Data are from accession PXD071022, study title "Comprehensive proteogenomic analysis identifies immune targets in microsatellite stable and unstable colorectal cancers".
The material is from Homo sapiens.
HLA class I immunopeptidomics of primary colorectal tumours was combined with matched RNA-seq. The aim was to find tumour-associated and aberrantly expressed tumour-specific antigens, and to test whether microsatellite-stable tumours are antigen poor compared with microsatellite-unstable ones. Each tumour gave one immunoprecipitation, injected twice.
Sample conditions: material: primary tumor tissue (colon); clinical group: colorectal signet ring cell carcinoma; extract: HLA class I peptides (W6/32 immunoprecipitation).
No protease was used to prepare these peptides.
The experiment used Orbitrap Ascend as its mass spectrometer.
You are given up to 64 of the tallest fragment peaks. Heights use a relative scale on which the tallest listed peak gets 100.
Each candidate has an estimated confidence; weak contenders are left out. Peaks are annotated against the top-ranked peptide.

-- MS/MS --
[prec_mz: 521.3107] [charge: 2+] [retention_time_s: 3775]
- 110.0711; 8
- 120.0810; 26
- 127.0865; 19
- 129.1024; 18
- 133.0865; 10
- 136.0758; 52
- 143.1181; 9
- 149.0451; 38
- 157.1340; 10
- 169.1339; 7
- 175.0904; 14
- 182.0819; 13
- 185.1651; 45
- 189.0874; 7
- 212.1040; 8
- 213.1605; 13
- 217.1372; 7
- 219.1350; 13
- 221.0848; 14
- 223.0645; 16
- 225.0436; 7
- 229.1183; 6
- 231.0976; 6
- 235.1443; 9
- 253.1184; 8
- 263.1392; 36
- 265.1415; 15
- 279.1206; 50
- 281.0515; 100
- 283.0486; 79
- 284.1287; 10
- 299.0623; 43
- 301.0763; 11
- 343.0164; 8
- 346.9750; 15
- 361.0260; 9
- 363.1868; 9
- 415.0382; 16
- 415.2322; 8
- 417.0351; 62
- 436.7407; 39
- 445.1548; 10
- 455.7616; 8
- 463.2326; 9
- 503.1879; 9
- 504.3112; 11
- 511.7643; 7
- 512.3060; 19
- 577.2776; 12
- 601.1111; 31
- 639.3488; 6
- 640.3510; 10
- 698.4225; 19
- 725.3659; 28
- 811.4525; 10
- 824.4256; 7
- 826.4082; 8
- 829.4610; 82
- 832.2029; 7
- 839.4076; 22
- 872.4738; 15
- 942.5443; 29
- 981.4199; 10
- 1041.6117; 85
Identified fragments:
| m/z | ion |
|---|---|
| 110.0711 | imm. H |
| 185.1651 | a2+ |
| 213.1605 | b2+ |
| 219.1350 | y2+ |
| 415.2322 | y7++ |
| 455.7616 | b8++ |
| 512.3060 | p-H2O++ |
| 698.4225 | y6+ |
| 811.4525 | y7-H2O+ |
| 829.4610 | y7+ |
| 942.5443 | y8+ |
| 1041.6117 | p+ |
Potential peptides: {"VLMKIHTSL": "99%"}
Share of listed intensity explained: 25%
Protein match: GPI ethanolamine phosphate transferase 2, catalytic subunit (PIGG, Q5H8A4)
Protein positions: 242-250
Species: Homo sapiens
Neutral mass: 1040.607 Da